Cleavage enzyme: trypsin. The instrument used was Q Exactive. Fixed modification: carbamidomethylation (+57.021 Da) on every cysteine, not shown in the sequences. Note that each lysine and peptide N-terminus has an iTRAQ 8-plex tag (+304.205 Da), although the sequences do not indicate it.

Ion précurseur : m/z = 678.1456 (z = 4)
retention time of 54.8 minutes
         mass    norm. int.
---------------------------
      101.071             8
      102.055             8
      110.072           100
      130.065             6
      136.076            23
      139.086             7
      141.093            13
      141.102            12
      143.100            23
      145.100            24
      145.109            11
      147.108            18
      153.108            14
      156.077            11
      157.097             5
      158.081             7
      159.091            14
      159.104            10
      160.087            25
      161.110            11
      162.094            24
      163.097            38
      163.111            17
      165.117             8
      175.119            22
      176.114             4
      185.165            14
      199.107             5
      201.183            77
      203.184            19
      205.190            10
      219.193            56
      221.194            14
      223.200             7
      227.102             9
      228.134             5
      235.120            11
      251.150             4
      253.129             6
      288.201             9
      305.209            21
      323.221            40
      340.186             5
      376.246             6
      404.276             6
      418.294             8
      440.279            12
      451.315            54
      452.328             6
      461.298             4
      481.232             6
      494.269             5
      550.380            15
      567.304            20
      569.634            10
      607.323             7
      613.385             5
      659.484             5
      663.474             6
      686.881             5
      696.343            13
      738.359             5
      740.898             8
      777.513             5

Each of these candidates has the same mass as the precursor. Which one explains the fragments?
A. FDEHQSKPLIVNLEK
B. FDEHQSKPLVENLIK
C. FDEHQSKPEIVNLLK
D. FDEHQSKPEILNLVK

(D)

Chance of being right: 99%
Marked peaks:
| m/z | ion |
|---|---|
| 451.315 | y1 +K |
| 550.380 | y2 +V |
| 663.474 | y3 +L |
| 777.513 | y4 +N |
| 567.304 | b2 +FD |
| 696.343 | b3 +E |
| 481.232 | b5 2+ +HQ |
| 740.898 | b7 2+ +SK |
| 494.269 | b7 3+ |
| 569.634 | b9 3+ +PE |
| 607.323 | b10 3+ +I |
| 340.186 | int(PEI) |
| 101.071 | immonium Q |
| 102.055 | immonium E |
| 110.072 | immonium H |
| 305.209 | whole tag |